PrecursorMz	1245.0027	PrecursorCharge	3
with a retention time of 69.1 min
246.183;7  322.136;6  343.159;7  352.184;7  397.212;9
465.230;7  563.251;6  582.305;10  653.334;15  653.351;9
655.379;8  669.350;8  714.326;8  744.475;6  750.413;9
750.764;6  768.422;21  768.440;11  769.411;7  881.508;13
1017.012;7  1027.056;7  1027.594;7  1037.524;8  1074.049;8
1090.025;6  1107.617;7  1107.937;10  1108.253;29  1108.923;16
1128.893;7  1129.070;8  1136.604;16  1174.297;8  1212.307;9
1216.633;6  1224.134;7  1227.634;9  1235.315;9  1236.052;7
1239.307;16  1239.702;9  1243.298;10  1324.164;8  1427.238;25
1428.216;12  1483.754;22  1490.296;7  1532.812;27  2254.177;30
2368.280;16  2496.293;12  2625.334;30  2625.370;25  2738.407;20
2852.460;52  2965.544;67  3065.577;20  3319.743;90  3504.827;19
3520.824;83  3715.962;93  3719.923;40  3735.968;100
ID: VINSPSAVLNLEELNSGMYLVVLELNDKTTQ[Deamidated]TVK (45%); VINSPSAVLNLEELNSGMYLVVLELN[Deamidated]DKTTQTVK (25%); VINSPSAVLNLEELN[Deamidated]SGMYLVVLELNDKTTQTVK (10%)
The fragments leave the site open.
Precursor neutral mass: 3731.986 Da
Ion assignments (best match): 246.183 [y2] | 1027.056 [y18 2+] | 2254.177 [y20] | 2496.293 [y22] | 2625.334 [y23] | 2738.407 [y24] | 2852.460 [y25] | 2965.544 [y26] | 1532.812 [y27 2+] | 3319.743 [y30] | 3520.824 [y32] | 669.350 [b7] | 768.422 [b8] | 881.508 [b9] | 397.212 [b4-NH3] | 750.413 [b8-H2O] | 1239.307 [p-NH3 3+] | 343.159 [internal LND]

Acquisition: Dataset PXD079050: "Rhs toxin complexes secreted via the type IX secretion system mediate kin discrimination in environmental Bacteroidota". The biological source of the sample is Chryseobacterium nematophagum. Conditions of this sample: material: culture supernatant (secreted proteins); genotype: wild type; time: overnight culture; extract: TCA precipitation. Cleaved with trypsin. Mass spectrometer: timsTOF HT.